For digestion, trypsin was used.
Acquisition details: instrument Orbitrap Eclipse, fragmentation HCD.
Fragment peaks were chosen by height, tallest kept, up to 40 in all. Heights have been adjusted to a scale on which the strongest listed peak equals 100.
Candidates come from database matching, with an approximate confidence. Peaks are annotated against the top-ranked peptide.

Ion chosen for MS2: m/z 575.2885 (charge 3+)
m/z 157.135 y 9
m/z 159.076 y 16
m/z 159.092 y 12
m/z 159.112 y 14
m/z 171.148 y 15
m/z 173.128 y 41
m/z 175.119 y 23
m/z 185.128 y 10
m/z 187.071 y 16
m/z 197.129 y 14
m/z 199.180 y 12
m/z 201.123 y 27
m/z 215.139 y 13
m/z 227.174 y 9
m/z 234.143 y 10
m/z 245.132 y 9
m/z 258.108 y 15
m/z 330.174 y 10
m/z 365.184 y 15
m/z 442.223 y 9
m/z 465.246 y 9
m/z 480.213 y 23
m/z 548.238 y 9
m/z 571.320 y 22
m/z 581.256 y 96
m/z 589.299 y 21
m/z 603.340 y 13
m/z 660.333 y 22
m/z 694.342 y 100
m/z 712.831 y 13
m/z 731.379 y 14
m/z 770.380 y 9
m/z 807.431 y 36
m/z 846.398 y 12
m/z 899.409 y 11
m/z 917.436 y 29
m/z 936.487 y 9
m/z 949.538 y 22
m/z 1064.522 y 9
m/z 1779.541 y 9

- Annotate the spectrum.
  y2 +SK (234.14) | y3 +M (365.18) | y4 +D (480.21) | y5 +T (581.26) | y6 +I (694.34) | y7 +I (807.43) | y8 +E (936.49) | y10 +AG (1064.52) | y14++ (770.38) | b2 +LA (185.13) | b4 +EQ (442.22) | b5 +F (589.30) | b6 +A (660.33) | b7 +A (731.38) | b9 +GE (917.44) | b9-H2O (899.41) | a2 (157.14) | internal GE-CO (159.08) | internal GE (187.07) | internal IT-H2O (197.13) | internal II-CO (199.18) | internal IT (215.14) | internal II (227.17) | internal EQ (258.11)

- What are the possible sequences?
  LAEQFAAGEIITDMSK, secure, 99%

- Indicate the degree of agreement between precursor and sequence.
  Since the calculated m/z is 575.2906, the error works out to -3.6 ppm.

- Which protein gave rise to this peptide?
  Serine/threonine-protein kinase VRK1 (Vrk1, A0A8C2M2U9), residues 19 to 34.

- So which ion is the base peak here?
  m/z: 694.342 | Ion: y6 | Description: the last 6 residues (ITDMSK), charge 1+

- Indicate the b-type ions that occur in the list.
  b2, b4, b5, b6, b7 and b9.